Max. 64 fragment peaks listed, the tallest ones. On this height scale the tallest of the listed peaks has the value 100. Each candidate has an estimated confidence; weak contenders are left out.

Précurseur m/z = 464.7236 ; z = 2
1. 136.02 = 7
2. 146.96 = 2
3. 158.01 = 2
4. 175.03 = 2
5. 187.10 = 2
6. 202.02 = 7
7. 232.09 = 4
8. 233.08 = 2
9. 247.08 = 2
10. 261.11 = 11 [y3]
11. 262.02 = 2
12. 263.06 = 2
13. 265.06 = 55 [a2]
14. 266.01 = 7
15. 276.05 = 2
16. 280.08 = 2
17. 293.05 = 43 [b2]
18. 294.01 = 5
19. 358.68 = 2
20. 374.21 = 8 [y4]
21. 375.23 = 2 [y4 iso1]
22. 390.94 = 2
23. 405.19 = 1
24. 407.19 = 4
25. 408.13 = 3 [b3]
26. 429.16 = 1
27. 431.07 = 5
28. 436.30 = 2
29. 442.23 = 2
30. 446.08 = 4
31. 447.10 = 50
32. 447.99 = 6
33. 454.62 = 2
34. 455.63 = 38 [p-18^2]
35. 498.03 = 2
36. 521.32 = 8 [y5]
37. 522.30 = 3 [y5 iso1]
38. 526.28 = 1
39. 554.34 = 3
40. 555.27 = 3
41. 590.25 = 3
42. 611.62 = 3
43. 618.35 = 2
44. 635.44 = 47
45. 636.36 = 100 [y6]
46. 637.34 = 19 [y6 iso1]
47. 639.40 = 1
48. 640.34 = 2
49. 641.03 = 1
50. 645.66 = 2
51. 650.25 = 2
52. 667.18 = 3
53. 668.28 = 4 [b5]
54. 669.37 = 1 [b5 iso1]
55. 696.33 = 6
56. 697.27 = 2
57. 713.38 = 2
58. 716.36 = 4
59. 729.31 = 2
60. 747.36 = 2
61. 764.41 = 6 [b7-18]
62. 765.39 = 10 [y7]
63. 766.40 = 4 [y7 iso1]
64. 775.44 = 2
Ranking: {"YEN(+0.98)FIGGK": "98%"}
Modifications: deamidation on N3
Share of listed intensity explained: 59%
Protein match: Putative aldehyde dehydrogenase AldA (HNR31_001308, A0A7W0BY09)
Residues: 19-26
Species: Thermaerobacillus caldiproteolyticus
Measured neutral mass: 927.433 Da

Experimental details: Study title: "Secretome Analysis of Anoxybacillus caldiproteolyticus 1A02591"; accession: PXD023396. Taxonomy: Thermaerobacillus caldiproteolyticus. Secreted proteases of a thermophilic deep-sea hydrothermal vent bacterium were surveyed to understand its role in organic nitrogen degradation. The strain was grown in casein medium and the culture supernatant proteome was analysed in a single run. The sample: strain: 1A02591; material: culture supernatant (secretome); medium: casein medium (0.3% casein, 0.2% yeast extract, artificial seawater, pH 7.5); time: 12 h growth at 55°C; extract: TCA/acetone precipitated proteins, trypsin digest; genome: JAEILW000000000. The proteins underwent trypsin digestion. MS2 spectra: CID, acquired on LTQ Orbitrap Elite. Fragment masses are of low resolution, good to about 0.5 m/z.